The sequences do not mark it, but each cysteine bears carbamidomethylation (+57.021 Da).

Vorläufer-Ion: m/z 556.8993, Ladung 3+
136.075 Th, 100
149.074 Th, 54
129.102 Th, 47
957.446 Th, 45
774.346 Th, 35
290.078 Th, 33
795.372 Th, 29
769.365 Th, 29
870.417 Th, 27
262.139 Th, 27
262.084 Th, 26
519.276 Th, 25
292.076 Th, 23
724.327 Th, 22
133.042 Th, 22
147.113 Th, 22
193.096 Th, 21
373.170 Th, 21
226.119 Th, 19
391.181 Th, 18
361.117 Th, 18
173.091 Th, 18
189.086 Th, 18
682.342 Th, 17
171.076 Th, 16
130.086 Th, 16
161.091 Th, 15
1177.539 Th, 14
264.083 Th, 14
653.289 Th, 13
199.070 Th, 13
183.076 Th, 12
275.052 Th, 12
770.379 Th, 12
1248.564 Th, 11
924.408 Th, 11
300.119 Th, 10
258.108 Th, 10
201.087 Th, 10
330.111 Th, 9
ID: MCEAGYSTSYKEDK (high)
Elemental formula: C69H105N17O27S2
Calculated monoisotopic mass: 1667.6807 Da
Precursor error: -2.8 ppm
Explained intensity: 72%
Bonds covered: 11 of 13
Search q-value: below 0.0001
From protein: Cathepsin B (Ctsb, P00787)
Matched peaks: y1-H2O 129.102; y1-NH3 130.086; imm(C(cam)) 133.042; imm(Y) 136.075; y1 147.113; ST-CO internal 161.091; ST-H2O internal 171.076; EA-CO internal 173.091; EA-H2O internal 183.076; ST internal 189.086; EA internal 201.087; EAG internal 258.108; CE-CO internal 262.084; y2 262.139; a2 264.083; CE internal 290.078; b2 292.076; CEA internal 361.117; y3-H2O 373.170; y3 391.181; y4 519.276; y5 682.342; y6 769.365; y7 870.417; y8 957.446; y10 1177.539; y11 1248.564

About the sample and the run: The sample under study is from Rattus norvegicus. Protein cleavage by trypsin. The mass spectrometer was Q Exactive.